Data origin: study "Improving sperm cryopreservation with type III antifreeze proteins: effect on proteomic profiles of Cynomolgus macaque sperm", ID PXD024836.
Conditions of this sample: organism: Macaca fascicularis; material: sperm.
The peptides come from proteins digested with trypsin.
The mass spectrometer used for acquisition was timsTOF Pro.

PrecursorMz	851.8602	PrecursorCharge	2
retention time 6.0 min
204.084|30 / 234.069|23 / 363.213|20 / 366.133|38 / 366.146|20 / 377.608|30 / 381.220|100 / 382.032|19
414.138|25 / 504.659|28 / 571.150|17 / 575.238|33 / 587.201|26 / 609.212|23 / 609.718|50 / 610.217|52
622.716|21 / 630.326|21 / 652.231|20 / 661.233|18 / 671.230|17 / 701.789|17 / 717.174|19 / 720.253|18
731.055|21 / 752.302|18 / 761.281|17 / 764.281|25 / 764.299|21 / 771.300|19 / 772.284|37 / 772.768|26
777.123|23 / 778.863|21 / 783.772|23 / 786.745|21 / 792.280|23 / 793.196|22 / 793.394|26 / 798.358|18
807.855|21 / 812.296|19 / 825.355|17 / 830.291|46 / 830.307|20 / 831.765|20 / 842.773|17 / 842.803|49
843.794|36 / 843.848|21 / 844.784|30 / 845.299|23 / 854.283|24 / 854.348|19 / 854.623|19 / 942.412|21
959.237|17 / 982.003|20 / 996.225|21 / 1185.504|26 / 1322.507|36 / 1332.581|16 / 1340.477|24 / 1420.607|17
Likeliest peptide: PGESFGGETSNSGDPHK
Match confidence: 65%
Other candidates: something unlisted (prob. 35%)
Precursor neutral mass: 1701.706 Da
Assignments: 363.213 y3-18; 381.220 y3; 575.238 b6; 701.789 y14-17^2+; 942.412 y9; 1185.504 y12; 1322.507 b14; 1332.581 y13